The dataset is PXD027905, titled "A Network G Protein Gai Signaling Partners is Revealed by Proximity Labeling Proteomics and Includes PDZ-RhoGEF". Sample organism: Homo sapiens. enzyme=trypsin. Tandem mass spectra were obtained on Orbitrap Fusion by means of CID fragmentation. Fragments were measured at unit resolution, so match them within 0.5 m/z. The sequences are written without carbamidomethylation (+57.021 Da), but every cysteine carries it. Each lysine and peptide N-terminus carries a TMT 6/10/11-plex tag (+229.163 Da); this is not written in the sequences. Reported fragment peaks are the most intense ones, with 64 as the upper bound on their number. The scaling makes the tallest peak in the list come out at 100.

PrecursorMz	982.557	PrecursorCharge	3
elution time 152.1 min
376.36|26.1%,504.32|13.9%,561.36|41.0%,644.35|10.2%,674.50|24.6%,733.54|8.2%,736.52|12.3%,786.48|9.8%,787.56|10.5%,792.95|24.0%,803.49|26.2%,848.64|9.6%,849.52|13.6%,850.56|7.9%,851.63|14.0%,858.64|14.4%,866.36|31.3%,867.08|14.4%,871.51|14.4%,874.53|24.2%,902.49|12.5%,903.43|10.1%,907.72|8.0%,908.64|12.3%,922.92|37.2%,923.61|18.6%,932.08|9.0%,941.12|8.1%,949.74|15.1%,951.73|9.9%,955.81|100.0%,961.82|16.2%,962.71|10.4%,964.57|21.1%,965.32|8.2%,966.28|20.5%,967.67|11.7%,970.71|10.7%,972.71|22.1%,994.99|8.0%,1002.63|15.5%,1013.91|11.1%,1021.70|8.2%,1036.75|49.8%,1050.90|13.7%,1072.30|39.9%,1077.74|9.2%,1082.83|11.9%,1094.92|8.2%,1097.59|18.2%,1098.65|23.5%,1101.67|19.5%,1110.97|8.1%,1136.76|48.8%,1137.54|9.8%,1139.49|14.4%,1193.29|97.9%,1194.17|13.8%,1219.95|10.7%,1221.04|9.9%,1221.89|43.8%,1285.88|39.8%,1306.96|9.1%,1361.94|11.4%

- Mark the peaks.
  {"y1 +K": 376.36, "y2 +Q": 504.32, "y3 +G": 561.36, "y4 +I": 674.50, "y5 +E": 803.49, "y6 +A": 874.53, "y7 +Q": 1002.63, "y8 +V": 1101.67, "y10 +FI": 1361.94, "b9^2": 644.35, "b11^2 +AL": 736.52, "b12^2 +I": 792.95, "b13^2 +F": 866.36, "b14^2 +I": 922.92, "b15^2 +V": 972.71, "b16^2 +Q": 1036.75, "b17^2 +A": 1072.30, "b18^2 +E": 1136.76, "b19^2 +I": 1193.29, "b20^2 +G": 1221.89, "b21^2 +Q": 1285.88, "y5-NH3": 786.48}

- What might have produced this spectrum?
  LRECDGLVDALIFIVQAEIGQK
Probability correct: 99%
Other possibilities: none

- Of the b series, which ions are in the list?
  b9, b11, b12, b13, b14, b15, b16, b17, b18, b19, b20 and b21.

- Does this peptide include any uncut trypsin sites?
  The missed-cleavage count is 1, with no cut after R2.

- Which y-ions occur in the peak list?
  y1, y2, y3, y4, y5, y6, y7, y8 and y10.

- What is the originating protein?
  Catenin delta-1 (CTNND1, O60716), residues 548 to 569.